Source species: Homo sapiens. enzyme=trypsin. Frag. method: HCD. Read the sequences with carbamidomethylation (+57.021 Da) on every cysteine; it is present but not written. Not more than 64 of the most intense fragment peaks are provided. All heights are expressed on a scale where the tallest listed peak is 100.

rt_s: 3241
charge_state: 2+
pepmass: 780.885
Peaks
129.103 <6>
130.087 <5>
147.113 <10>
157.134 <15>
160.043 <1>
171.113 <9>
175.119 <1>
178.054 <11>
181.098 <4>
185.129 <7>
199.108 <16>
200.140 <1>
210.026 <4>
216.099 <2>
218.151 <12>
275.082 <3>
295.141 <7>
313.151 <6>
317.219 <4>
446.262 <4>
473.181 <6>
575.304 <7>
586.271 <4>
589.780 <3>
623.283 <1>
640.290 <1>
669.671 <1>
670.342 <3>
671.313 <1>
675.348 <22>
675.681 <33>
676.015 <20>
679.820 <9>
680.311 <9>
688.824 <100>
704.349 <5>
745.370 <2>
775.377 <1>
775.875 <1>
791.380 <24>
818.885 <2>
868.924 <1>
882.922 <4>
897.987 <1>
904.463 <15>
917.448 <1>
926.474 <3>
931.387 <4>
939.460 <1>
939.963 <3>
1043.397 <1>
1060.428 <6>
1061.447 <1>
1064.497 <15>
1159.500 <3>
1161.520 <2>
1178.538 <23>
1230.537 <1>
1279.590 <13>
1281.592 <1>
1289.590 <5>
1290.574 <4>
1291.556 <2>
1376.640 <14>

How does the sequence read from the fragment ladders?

Since the precursor at m/z 780.885 has charge 2+, its neutral mass is 1559.755 Da.

y ladder as read from the C-terminus, with water plus a proton (19.018) as the base:
y1 147.113: +128.095 = K
y2 218.151: +71.038 = A
y3 317.219: +99.068 = V
y4 446.262: +129.043 = E
y5 575.304: +129.042 = E
y6 704.349: +129.045 = E
y7 791.380: +87.031 = S
y8 904.463: +113.083 = L/I
y9 1064.497: +160.034 = C(+57.02)
y10 1178.538: +114.041 = N
y11 1279.590: +101.052 = T
y12 1376.640: +97.050 = P
End of the y ladder to MH+: 184.12 = a gap that could be A + L/I

From these steps alone: [gap 184.12]PTNCLSEEEVAK. L = Leu or Ile.

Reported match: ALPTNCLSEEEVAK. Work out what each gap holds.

184.12 Da is AL, whose residues add up to 184.121.
Peptide mass: 1559.750 Da (calculated).

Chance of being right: 99%
Labelled peaks: 129.10 = y1-H2O, 130.09 = y1-NH3, 147.11 = y1, 157.13 = a2, 171.11 = int(VA), 181.10 = int(PT-H2O), 185.13 = b2, 199.11 = int(PT), 200.14 = y2-H2O, 216.10 = int(TN), 218.15 = y2, 275.08 = int(NC), 295.14 = int(PTN-H2O), 313.15 = int(PTN), 317.22 = y3, 446.26 = y4, 473.18 = int(PTNC), 575.30 = y5, 586.27 = int(PTNCL), 589.78 = y10++, 679.82 = y12-H2O++, 680.31 = y12-NH3++, 688.82 = y12++, 704.35 = y6, 745.37 = y13++, 791.38 = y7, 904.46 = y8, 1064.50 = y9, 1161.52 = y10-NH3, 1178.54 = y10, 1279.59 = y11, 1376.64 = y12